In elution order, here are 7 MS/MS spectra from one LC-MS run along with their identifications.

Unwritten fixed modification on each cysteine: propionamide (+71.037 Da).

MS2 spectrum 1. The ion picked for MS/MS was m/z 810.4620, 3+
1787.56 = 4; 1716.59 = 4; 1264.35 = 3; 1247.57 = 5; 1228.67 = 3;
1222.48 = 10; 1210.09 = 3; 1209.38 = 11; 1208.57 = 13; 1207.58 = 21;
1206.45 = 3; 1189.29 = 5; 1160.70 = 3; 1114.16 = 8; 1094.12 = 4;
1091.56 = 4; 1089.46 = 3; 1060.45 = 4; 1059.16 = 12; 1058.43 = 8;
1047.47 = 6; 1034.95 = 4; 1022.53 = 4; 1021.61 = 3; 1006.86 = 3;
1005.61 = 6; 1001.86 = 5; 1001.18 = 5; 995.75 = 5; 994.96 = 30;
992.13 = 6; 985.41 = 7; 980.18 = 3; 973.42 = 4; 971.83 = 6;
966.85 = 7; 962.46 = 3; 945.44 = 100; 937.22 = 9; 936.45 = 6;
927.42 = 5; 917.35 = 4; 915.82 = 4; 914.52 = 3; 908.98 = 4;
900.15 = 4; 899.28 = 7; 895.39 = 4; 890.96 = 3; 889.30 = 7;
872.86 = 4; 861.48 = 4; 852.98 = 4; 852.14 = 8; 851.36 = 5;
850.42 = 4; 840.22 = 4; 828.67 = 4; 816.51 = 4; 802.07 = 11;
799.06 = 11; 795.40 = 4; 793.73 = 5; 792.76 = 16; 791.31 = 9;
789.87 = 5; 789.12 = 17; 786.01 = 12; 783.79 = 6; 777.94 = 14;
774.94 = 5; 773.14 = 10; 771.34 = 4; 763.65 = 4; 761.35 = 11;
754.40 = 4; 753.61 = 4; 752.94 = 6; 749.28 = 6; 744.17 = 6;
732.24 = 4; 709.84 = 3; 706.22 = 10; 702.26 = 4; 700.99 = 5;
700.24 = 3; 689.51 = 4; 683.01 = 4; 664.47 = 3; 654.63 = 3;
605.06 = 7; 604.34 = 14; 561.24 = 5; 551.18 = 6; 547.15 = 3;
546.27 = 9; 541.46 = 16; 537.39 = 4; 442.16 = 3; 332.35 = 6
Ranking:
1. SLIKVPLVGTTIPHLVQGEDGAGK [almost certain]
Precursor mass error: -2.0 ppm; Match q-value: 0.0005; Taxon: Eubacterium maltosivorans; Measured neutral mass: 2428.364 Da
Annotated peaks: y19++ 945.44; y20++ 994.96; y12 1207.58; b5 541.46; y12++ 604.34; y12 13C 1208.57; y8 761.35; y21+++ 706.22; y21++ 1058.43; b17++ 899.28; b19++ 992.13; y10 973.42; b8 850.42; b4 442.16

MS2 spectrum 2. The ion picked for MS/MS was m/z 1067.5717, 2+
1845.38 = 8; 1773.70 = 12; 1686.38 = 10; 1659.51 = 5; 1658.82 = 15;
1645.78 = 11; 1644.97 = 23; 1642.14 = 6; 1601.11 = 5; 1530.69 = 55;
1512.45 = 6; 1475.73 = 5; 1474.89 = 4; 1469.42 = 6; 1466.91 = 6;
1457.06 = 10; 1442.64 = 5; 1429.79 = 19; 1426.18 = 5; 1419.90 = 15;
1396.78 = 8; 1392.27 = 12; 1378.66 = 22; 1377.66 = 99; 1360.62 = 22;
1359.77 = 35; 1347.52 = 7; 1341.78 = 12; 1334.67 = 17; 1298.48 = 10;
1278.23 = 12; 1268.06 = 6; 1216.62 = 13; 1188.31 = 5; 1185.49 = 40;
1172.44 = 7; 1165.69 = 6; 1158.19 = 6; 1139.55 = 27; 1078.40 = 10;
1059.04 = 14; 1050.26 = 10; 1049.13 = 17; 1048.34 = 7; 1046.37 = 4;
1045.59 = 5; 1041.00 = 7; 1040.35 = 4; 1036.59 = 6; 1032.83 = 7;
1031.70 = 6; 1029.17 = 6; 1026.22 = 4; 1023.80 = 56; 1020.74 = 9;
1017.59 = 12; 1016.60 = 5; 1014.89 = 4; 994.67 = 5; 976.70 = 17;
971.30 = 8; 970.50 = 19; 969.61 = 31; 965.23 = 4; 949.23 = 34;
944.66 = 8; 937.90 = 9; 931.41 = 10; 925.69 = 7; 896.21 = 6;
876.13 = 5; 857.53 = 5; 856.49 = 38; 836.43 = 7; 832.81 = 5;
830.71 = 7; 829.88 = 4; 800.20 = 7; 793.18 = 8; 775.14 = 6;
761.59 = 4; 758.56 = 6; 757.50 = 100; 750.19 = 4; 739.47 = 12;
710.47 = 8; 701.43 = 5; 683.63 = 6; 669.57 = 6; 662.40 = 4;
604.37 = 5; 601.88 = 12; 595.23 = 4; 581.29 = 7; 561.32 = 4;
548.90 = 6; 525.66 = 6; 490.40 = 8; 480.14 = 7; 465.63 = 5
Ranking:
1. STTGEKTMLDTLVPAVETLK [almost certain]
Precursor mass error: +2.3 ppm; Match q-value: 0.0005; Taxon: Eubacterium maltosivorans; Measured neutral mass: 2133.129 Da
Annotated peaks: y7 757.50; b13 1377.66; y19++ 1023.80; y14 1530.69; y11 1185.49; y8 856.49; b13-H2O 1359.77; b9 949.23; y9 969.61; b16 1644.97; b13 13C 1378.66; y9 13C 970.50; y13 1429.79; y15 1658.82; y7-H2O 739.47; b17 1773.70; b16 13C 1645.78; b9-H2O 931.41; y12 1298.48; b18++ 937.90; y4 490.40; b8 836.43; b11 1165.69; y7 13C 758.56; y8 13C 857.53; b6 604.37; b14 1474.89

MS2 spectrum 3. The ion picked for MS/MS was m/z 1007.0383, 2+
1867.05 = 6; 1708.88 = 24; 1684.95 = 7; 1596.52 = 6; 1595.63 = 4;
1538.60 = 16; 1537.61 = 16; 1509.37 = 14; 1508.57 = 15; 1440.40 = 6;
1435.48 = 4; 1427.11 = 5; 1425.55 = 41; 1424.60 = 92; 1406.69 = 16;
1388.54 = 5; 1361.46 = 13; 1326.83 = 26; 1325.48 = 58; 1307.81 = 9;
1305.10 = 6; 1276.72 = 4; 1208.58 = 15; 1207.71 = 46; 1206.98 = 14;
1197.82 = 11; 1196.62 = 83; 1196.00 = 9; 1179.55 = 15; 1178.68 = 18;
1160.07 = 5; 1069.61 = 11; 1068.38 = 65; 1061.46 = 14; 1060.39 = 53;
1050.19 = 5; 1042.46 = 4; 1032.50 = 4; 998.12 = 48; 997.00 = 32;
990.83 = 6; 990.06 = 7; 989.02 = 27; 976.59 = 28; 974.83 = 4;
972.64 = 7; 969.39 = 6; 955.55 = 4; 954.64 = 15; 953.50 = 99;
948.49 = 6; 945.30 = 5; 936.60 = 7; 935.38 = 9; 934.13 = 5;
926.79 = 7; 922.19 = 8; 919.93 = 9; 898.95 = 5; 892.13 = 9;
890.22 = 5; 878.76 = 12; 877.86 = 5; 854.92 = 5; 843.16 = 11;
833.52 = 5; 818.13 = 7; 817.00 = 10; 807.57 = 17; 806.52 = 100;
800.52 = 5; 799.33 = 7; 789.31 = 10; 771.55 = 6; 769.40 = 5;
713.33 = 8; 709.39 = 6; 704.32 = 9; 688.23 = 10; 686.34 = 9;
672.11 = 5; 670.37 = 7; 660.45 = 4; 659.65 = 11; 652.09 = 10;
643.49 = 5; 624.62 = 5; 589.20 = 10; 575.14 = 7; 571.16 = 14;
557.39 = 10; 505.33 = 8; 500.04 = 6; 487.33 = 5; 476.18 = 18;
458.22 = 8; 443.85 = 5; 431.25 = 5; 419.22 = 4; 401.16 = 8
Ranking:
1. GISAFIVEKDFPGFSIGTK [almost certain]
Precursor mass error: +0.1 ppm; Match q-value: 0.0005; Taxon: Eubacterium maltosivorans; Measured neutral mass: 2012.062 Da
Annotated peaks: y8 806.52; y9 953.50; y13 1424.60; y11 1196.62; y10 1068.38; y12 1325.48; b10 1060.39; precursor-H2O++ 998.12; b11 1207.71; y13 13C 1425.55; b16 1708.88; b5 476.18; y8 13C 807.57; y14 13C 1538.60; y14 1537.61; y13-H2O 1406.69; y9 13C 954.64; b11 13C 1208.58; b14 1508.57; b14 13C 1509.37; b10 13C 1061.46; b6-H2O 571.16; b13 1361.46; y16++ 878.76; y15++ 843.16; y11 13C 1197.82; a8 or y8-NH3 789.31; b6 589.20; y6 652.09; b7 688.23; y9-H2O 935.38; y5 505.33; b5-H2O 458.22; y4-NH3 401.16; y15 1684.95; b7-H2O 670.37; b8-H2O 799.33; y7 709.39; b18 1867.05; y14++ 769.40; y5-H2O 487.33; b9 945.30; b10-H2O 1042.46; b15 1595.63; a10 1032.50

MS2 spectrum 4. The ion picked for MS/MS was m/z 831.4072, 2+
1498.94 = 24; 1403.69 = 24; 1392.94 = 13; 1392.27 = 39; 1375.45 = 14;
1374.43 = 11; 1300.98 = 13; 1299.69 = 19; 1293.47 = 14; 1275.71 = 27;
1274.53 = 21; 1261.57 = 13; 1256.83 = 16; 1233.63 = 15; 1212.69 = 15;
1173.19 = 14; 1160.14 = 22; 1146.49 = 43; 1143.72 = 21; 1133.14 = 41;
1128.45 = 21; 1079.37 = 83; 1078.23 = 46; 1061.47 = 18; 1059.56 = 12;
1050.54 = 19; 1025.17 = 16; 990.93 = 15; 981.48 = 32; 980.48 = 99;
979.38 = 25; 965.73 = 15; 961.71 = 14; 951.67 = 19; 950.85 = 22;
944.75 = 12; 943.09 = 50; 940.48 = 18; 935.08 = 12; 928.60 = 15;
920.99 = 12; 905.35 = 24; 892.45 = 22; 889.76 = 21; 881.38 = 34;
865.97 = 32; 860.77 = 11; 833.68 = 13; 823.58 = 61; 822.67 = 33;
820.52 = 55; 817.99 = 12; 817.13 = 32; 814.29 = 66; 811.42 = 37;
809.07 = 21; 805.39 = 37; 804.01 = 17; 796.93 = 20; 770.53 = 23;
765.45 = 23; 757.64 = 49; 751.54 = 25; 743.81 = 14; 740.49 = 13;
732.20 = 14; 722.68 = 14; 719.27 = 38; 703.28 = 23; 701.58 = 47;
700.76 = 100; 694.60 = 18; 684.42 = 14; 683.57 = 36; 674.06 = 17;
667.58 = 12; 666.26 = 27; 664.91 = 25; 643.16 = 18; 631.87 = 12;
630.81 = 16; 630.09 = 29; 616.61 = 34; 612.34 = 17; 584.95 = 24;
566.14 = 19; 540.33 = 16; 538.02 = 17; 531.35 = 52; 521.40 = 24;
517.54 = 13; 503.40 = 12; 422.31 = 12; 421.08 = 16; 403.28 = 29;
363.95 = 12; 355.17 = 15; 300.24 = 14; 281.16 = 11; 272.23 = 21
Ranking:
1. FDTGYVDTFVQELK [almost certain]
Precursor mass error: +0.8 ppm; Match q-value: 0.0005; Taxon: Eubacterium maltosivorans; Measured neutral mass: 1660.800 Da
Annotated peaks: y12++ 700.76; b6 683.57; y5 616.61; precursor-H2O++ 822.67; b4-H2O 403.28; b13-NH3 1498.94; b11-NH3 1256.83; y8-H2O 961.71; b6 13C 684.42; y4 517.54

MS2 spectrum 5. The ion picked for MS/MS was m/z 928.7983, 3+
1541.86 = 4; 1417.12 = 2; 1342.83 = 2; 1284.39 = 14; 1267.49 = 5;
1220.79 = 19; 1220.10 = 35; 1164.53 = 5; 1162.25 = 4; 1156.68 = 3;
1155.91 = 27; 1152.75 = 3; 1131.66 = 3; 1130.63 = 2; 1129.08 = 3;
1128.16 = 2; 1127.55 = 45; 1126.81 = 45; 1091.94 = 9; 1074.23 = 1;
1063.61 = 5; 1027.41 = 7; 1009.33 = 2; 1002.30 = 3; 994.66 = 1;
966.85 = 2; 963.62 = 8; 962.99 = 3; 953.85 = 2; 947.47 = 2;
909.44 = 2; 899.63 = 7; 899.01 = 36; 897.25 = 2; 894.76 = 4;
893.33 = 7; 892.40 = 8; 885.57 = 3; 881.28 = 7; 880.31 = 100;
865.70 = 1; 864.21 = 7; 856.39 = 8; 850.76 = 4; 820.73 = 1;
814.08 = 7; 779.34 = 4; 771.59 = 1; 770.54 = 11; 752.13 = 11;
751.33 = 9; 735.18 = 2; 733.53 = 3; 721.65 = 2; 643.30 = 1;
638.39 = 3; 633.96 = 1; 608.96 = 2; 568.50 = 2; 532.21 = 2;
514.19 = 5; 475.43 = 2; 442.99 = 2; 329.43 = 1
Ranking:
1. SIGHQDPGATSITYLIQAAKEAGEQAGA [almost certain]
Precursor mass error: +0.2 ppm; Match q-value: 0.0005; Taxon: Eubacterium maltosivorans; Measured neutral mass: 2783.373 Da
Annotated peaks: b26+++ 880.31; b22++ 1126.81; b24++ 1220.10; b23++ 1155.91; b25++ 1284.39; y15-H2O++ 751.33; b21++ 1091.94; b17++ 892.40; y26-H2O+++ or b25+++ 856.39; y6-H2O 514.19; b12 1164.53; b15 1541.86; y23++ 1131.66; y11 1002.30; b19++ 962.99; b6 638.39; b10-NH3 947.47; y12 1130.63

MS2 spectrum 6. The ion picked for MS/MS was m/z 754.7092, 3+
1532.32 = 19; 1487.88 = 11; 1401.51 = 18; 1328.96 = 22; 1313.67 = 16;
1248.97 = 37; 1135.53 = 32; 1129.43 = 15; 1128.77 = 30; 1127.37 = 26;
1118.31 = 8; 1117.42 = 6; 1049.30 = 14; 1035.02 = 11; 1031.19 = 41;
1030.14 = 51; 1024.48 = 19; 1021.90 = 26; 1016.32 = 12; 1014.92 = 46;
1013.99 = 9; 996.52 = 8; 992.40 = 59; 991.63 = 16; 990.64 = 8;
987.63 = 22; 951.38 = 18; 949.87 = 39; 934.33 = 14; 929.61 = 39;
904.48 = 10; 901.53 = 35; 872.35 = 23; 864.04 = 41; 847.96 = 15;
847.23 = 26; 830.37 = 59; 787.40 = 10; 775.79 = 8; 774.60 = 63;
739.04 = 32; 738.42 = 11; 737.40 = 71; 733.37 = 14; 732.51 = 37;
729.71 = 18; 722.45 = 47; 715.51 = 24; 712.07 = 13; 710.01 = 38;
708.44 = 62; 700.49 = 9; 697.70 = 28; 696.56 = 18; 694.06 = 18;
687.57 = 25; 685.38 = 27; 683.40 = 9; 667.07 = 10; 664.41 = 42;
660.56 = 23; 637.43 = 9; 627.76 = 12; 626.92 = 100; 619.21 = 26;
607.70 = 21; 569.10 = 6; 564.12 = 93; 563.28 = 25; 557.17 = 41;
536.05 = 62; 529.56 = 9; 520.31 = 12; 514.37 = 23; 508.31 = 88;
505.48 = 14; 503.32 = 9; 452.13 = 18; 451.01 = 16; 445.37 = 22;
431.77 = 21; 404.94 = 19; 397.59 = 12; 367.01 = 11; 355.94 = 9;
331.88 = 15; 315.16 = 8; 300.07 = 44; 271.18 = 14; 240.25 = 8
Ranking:
1. MPADLPIYLISGGSDPVSNMGK [highly likely]
Precursor mass error: -0.6 ppm; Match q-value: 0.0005; Taxon: Eubacterium maltosivorans; Measured neutral mass: 2261.106 Da
Annotated peaks: b14++ 708.44; y5 536.05; b20++ 1030.14; b3 300.07; b17++ 864.04; y7 732.51; b8 901.53; y12 1135.53; y8 847.23; y7-NH3 715.51; b13 1328.96; y10 991.63; y9 934.33; y7 13C 733.37; y7++ 367.01; b9-H2O 996.52; y12-H2O 1117.42

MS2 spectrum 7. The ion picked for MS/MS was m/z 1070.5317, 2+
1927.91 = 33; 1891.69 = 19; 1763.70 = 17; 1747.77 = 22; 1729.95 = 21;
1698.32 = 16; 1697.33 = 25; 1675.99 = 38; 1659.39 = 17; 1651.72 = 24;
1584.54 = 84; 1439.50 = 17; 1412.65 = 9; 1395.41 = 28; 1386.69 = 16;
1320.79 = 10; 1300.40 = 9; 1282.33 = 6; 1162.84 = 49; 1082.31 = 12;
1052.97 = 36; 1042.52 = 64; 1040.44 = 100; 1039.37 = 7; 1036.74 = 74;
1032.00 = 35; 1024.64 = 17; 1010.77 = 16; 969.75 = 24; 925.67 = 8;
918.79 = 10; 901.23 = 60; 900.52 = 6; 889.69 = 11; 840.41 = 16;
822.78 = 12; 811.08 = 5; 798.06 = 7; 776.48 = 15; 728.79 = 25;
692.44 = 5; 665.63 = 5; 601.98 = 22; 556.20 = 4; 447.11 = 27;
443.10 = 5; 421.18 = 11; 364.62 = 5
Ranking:
1. ITEVLGNMTVLEMMMAQTK [highly likely]
Precursor mass error: +1.9 ppm; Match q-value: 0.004; Taxon: Eubacterium maltosivorans; Measured neutral mass: 2139.049 Da
Annotated peaks: b10-H2O 1040.44; y14 1584.54; y12-H2O 1395.41; y4 447.11; b16-NH3 1747.77; y7 or b8-H2O 840.41; y9 1082.31; b12 1300.40; b4 443.10; b5 556.20

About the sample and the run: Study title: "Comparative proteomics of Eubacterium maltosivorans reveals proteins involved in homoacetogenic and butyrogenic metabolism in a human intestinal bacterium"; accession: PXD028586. Taxon: Eubacterium maltosivorans. The sample: material: cells; time: late exponential phase. The proteins had been digested by trypsin. MS instrument: LTQ Orbitrap | fragmentation: CID. Fragment tolerance: 0.5 m/z.